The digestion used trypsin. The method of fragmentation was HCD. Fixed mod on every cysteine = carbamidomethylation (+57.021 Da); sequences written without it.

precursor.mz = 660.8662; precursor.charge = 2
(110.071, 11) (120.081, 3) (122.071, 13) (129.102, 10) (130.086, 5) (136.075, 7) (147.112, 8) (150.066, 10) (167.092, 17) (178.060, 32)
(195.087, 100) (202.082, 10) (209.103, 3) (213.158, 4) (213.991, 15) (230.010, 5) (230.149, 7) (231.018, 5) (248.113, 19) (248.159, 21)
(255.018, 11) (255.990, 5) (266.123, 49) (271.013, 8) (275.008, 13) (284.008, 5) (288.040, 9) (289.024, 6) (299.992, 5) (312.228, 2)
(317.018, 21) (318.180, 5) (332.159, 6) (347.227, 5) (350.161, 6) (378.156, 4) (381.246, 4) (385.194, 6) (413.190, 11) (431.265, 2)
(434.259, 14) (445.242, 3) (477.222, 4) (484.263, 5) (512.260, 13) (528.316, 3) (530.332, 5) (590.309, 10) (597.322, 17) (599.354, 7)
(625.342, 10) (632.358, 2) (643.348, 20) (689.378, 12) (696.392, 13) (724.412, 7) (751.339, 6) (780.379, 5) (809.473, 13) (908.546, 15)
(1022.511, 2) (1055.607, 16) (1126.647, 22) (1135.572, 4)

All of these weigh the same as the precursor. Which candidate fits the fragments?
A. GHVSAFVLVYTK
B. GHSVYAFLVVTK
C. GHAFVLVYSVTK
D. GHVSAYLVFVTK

GHAFVLVYSVTK, candidate C. Ion types: b and y; matched: 5 for A, 6 for B, 17 for C and 6 for D.

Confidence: firm, 99%
Assignments: 110.07 is imm(H), 120.08 is imm(F), 129.10 is y1-H2O, 130.09 is y1-NH3, 136.08 is imm(Y), 147.11 is y1, 167.09 is a2, 195.09 is b2, 209.10 is HA internal, 213.16 is VL internal, 230.15 is y2-H2O, 248.11 is b3-H2O, 248.16 is y2, 266.12 is b3, 312.23 is VLV internal, 318.18 is AFV internal, 347.23 is y3, 385.19 is a4, 413.19 is b4, 431.27 is AFVL internal, 434.26 is y4, 484.26 is a5, 512.26 is b5, 597.32 is y5, 625.34 is b6, 632.36 is y11++, 696.39 is y6, 724.41 is b7, 809.47 is y7, 908.55 is y8, 1055.61 is y9, 1126.65 is y10